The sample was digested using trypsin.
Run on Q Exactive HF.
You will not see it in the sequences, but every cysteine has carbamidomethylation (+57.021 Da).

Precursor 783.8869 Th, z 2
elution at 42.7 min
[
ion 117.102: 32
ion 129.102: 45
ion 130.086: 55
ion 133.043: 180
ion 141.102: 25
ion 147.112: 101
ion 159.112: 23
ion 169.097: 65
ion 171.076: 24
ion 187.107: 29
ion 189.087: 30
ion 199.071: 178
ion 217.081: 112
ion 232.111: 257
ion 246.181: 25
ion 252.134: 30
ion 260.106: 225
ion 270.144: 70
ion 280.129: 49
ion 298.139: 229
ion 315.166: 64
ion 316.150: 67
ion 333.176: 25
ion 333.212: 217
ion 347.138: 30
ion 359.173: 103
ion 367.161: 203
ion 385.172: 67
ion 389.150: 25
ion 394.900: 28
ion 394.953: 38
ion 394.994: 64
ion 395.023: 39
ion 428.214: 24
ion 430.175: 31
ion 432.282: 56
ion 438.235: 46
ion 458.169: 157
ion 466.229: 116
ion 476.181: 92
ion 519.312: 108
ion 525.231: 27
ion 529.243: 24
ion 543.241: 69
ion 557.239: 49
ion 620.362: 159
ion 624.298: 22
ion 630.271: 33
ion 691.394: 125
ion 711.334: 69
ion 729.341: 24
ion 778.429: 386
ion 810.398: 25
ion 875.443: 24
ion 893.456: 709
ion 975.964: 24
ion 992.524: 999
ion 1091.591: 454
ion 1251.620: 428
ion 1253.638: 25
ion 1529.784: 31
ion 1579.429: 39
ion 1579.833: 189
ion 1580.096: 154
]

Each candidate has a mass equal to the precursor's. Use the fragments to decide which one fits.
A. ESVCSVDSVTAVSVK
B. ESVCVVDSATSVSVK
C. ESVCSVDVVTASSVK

B

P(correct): 99%
Fragment matches: y1 +K at 147.112, y2 +V at 246.181, y3 +S at 333.212, y4 +V at 432.282, y5 +S at 519.312, y6 +T at 620.362, y7 +A at 691.394, y8 +S at 778.429, y9 +D at 893.456, y10 +V at 992.524, y11 +V at 1091.591, y12 +C at 1251.620, b2 +ES at 217.081, b3 +V at 316.150, b4 +C at 476.181, y1-H2O at 129.102, y1-NH3 at 130.086, y9-H2O at 875.443, b2-H2O at 199.071, b3-H2O at 298.139, b4-H2O at 458.169, b5-H2O at 557.239, a2 at 189.087, internal-SV-CO at 159.112, internal-SV-H2O at 169.097, internal-SV at 187.107, internal-VC-CO at 232.111, internal-VC at 260.106, internal-SVC at 347.138, internal-VCV at 359.173, immonium C(cam) at 133.043